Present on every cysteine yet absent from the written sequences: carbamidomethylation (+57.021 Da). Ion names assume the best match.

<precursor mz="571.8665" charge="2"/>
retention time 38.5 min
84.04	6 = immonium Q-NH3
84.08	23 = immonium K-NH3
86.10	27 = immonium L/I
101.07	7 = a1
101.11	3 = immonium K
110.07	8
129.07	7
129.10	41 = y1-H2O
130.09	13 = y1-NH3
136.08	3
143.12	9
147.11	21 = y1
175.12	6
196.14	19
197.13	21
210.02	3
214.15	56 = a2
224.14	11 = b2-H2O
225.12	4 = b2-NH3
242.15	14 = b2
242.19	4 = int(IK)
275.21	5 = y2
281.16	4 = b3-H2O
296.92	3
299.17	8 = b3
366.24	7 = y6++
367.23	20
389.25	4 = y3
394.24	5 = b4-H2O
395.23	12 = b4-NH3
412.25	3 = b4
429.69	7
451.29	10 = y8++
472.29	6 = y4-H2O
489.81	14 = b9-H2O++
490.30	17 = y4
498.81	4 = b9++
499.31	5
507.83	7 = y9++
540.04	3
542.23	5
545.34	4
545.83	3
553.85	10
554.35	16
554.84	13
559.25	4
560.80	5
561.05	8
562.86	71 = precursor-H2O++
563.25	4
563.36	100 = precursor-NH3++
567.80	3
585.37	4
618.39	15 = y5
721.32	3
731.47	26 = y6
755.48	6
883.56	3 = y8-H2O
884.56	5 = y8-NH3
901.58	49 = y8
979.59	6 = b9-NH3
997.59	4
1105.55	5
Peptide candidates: {"QIGIIKTNKK": "99%"}
Modified residues: none | Elemental formula: C51H95N15O14 | Calculated monoisotopic mass: 1141.7183 Da | Precursor mass error: +0.1 ppm | Bonds covered: 9 of 9 | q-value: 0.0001 | Stretches of unproven order: none

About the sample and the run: Organisms in this study: Homo sapiens and Mus musculus. The enzyme used for digestion was trypsin. What were the spectra measured on? Q Exactive.